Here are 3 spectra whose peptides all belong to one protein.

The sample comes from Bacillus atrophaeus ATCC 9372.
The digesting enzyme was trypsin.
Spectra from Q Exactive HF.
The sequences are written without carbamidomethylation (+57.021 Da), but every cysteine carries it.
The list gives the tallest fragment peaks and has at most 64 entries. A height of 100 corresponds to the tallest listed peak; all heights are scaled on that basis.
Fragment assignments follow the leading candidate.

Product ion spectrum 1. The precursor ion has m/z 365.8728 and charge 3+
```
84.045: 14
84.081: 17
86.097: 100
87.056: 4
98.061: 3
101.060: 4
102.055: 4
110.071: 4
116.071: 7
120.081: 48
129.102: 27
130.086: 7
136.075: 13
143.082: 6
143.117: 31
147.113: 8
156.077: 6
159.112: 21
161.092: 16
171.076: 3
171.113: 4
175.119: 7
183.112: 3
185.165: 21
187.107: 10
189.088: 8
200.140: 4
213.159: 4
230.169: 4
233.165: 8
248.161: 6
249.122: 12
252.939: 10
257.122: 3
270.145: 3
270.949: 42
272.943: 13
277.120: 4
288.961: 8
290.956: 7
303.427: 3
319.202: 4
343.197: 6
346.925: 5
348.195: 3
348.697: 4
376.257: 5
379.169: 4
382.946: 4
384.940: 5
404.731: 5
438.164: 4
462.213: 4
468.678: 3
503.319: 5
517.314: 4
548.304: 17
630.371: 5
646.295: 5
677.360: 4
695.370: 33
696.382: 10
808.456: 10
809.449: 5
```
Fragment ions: 147.113 is y1, 248.161 is y2, 376.257 is y3, 695.370 is y6, 348.195 is y6++, 808.456 is y7, 404.731 is y7++, 189.088 is b2, 548.304 is b5, 129.102 is y1-H2O, 130.086 is y1-NH3, 116.071 is y2-NH3++, 677.360 is y6-H2O, 171.076 is b2-H2O, 270.145 is b3-H2O, 161.092 is a2, 159.112 is SV-CO internal, 185.165 is VI-CO internal, 187.107 is SV internal, 213.159 is VI internal, 84.081 is imm(K-NH3), 86.097 is imm(L/I), 120.081 is imm(F)
Likeliest peptide: TSVIFGDKTK
Est. probability: 99%

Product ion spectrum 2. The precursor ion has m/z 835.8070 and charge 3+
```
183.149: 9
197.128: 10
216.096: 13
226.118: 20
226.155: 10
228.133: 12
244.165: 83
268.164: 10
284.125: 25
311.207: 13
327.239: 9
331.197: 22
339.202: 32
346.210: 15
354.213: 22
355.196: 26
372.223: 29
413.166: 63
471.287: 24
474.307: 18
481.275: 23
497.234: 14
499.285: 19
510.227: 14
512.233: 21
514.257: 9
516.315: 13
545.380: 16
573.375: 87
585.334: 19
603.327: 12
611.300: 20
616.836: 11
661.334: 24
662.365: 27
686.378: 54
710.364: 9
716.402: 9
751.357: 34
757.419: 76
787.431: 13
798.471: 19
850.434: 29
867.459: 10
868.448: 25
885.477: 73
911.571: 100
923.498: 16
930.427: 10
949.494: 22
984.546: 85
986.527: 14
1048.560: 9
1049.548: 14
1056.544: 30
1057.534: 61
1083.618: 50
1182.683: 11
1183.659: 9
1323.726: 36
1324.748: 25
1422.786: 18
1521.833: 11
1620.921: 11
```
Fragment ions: 244.165 is y2, 372.223 is y3, 471.287 is y4, 585.334 is y5, 686.378 is y6, 757.419 is y7, 885.477 is y8, 984.546 is y9, 1083.618 is y10, 1182.683 is y11, 327.239 is b3, 474.307 is b4, 573.375 is b5, 911.571 is b9, 1323.726 is b13, 662.365 is b13++, 1422.786 is b14, 1620.921 is b16, 226.155 is y2-H2O, 354.213 is y3-H2O, 355.196 is y3-NH3, 867.459 is y8-H2O, 868.448 is y8-NH3, 545.380 is a5, 197.128 is VP internal, 216.096 is TN internal, 226.118 is QP internal, 228.133 is VQ internal, 268.164 is LPG internal, 284.125 is PGE internal, 339.202 is PGAL internal, 346.210 is VVF internal, 413.166 is PGEE internal, 512.233 is PGEEV internal, 611.300 is PGEEVV internal
Likeliest peptide: KVVFVPGALPGEEVVVQATNVQPK
Est. probability: 99%

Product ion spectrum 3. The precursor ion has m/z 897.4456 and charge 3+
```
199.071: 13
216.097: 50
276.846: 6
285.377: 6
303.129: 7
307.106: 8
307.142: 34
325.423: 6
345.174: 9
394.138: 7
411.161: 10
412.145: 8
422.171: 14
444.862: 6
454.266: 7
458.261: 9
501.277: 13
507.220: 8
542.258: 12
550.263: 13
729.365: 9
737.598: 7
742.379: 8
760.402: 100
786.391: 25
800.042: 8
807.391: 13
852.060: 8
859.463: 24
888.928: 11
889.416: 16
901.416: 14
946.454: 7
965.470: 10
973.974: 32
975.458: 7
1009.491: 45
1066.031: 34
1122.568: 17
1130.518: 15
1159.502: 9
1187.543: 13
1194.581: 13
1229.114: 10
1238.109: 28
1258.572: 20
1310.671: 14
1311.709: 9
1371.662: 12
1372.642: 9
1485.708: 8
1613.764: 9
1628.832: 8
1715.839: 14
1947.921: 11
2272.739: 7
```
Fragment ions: 307.142 is y2, 422.171 is y3, 550.263 is y4, 760.402 is y6, 859.463 is y7, 1310.671 is y11, 1613.764 is y14, 807.391 is y14++, 888.928 is y15++, 973.974 is y17++, 1009.491 is y18++, 1066.031 is y19++, 1122.568 is y20++, 1238.109 is y23++, 216.097 is b2, 303.129 is b3, 742.379 is y6-H2O, 965.470 is y17-NH3++, 1229.114 is y23-H2O++, 199.071 is b2-NH3, 542.258 is b6-H2O, 345.174 is SGSI internal, 454.266 is PIKD internal
Likeliest peptide: SQSGSIIAGLYGMDSHNIVPIKDCK
Est. probability: 99%

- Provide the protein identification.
  RNA methyltransferase (BATR1942_01625, A0ABM5LU84).

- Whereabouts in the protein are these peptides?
  KVVFVPGALPGEEVVVQATNVQPK (38-61), SQSGSIIAGLYGMDSHNIVPIKDCK (149-173), TSVIFGDKTK (261-270).

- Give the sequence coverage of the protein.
  That is 59 of 466 residues, so 13%.